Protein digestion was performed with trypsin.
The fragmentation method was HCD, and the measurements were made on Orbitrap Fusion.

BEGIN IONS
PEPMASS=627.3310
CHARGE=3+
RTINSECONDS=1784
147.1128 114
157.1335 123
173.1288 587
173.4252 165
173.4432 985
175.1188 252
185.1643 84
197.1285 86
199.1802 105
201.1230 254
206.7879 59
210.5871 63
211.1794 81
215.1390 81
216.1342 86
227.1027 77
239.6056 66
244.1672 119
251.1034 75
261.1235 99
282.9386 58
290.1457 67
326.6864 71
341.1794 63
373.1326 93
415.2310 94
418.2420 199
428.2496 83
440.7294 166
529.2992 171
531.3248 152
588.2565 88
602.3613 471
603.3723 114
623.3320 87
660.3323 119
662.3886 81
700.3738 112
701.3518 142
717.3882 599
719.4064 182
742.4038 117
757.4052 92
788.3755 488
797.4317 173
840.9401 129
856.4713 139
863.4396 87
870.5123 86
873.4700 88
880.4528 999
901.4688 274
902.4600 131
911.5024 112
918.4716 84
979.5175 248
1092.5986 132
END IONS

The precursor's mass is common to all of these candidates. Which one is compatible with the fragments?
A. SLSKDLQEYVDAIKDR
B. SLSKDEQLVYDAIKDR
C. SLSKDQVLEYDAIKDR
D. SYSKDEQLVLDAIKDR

Answer: B (SLSKDEQLVYDAIKDR). Matched b and y ions per candidate: 9 for A, 13 for B, 9 for C and 7 for D.

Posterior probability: 99%
Fragment annotation: 173.13: a2, 175.12: y1, 201.12: b2, 216.13: internal SK, 290.15: y2, 373.13: internal DEQ, 418.24: y3, 428.25: internal DAIK, 440.73: y7^2, 531.32: y4, 602.36: y5, 717.39: y6, 788.38: b7, 873.47: a8, 880.45: y7, 901.47: b8, 979.52: y8, 1092.60: y9